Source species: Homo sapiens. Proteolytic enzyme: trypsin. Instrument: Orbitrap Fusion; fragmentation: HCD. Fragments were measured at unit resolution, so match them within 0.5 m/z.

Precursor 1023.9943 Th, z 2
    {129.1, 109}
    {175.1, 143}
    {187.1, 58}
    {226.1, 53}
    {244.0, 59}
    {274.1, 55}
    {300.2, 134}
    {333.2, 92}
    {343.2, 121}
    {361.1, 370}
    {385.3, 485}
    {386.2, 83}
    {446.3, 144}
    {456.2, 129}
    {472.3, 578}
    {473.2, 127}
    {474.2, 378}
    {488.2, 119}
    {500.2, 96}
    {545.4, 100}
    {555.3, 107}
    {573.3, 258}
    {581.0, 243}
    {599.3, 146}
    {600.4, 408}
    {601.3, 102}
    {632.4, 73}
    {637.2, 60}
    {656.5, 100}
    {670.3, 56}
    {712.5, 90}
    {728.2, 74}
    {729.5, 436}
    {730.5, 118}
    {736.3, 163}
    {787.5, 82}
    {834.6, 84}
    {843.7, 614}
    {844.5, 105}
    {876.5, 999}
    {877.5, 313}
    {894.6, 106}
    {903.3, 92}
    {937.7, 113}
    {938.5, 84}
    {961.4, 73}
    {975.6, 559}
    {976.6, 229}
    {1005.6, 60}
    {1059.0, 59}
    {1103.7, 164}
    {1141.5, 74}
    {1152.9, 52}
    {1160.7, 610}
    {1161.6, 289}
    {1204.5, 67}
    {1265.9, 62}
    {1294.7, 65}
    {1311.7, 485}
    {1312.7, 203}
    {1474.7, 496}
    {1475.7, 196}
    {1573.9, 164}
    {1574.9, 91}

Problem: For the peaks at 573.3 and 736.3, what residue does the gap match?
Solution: Gap 163.0: tyrosine (Y), residue mass 163.1.

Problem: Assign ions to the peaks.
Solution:
876.5,y7
1160.7,y10
472.3,y4
975.6,y8
1474.7,y12
1311.7,y11
385.3,y3
729.5,y6
600.4,y5
474.2,b5
361.1,b4
877.5,y7 iso1
1161.6,y10 iso1
573.3,b6
581.0,y10^2
976.6,y8 iso1
1312.7,y11 iso1
1475.7,y12 iso1
1573.9,y13
1103.7,y9
736.3,b7
446.3,a5
175.1,b2 or y1
456.2,b5-H2O
473.2,y4 iso1
343.2,b4-H2O
730.5,y6 iso1
555.3,b6-H2O
601.3,y5 iso1
545.4,a6
656.5,y11^2
333.2,a4
1574.9,y13 iso1
712.5,y6-NH3
386.2,y3 iso1
787.5,y13^2
1294.7,y11-NH3

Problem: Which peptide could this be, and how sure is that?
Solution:
1. SSGEIVYC(triox)GQVFEKSPLR (probable)